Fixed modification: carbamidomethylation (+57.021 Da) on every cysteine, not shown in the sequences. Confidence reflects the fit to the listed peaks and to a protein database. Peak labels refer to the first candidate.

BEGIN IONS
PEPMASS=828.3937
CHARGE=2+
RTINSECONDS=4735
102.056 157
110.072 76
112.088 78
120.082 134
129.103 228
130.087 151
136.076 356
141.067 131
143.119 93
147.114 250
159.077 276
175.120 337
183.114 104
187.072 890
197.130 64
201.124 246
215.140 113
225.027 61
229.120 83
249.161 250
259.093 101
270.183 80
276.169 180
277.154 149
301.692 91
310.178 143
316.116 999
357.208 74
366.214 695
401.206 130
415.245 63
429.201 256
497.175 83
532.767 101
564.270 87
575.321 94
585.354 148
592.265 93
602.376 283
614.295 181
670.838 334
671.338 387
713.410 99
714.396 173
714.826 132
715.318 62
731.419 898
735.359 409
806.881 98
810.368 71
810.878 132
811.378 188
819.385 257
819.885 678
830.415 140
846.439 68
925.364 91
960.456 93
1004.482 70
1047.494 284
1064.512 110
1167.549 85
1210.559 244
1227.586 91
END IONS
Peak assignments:
* 316.12 = b3
* 731.42 = y6
* 187.07 = b2
* 819.89 = p-NH3²⁺
* 735.36 = y12²⁺
* 671.34 = y11²⁺+i
* 136.08 = imm(Y)
* 175.12 = y1
* 670.84 = y11²⁺
* 1047.49 = y9-NH3
* 602.38 = y5
* 159.08 = a2
* 819.39 = p-H2O²⁺
* 429.20 = b4
* 249.16 = int IY-CO
* 1210.56 = y10-NH3
* 614.30 = y10²⁺
* 276.17 = y2
* 714.40 = y6-NH3
* 102.06 = imm(E)
* 277.15 = int IY
* 585.35 = y5-NH3
* 401.21 = a4
* 1064.51 = y9
* 532.77 = y9²⁺
* 259.09 = int EE
* 713.41 = y6-H2O
* 592.27 = b5
* 960.46 = y8-NH3
* 925.36 = b8
* 1227.59 = y10
* 564.27 = a5
* 497.18 = int YSMD
* 112.09 = imm(R-NH3)
* 846.44 = y7
* 415.25 = y3-NH3
Sequence: GEEIYSMDEGIRTR
Match confidence: 0.99
Modifications: none
Mass error: +6.5 ppm
Order not shown by the fragments: G1-E2, S6-M7, G10-R12

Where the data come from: The sample analysed here came from Homo sapiens. The protease here was trypsin. Fragmentation technique: HCD.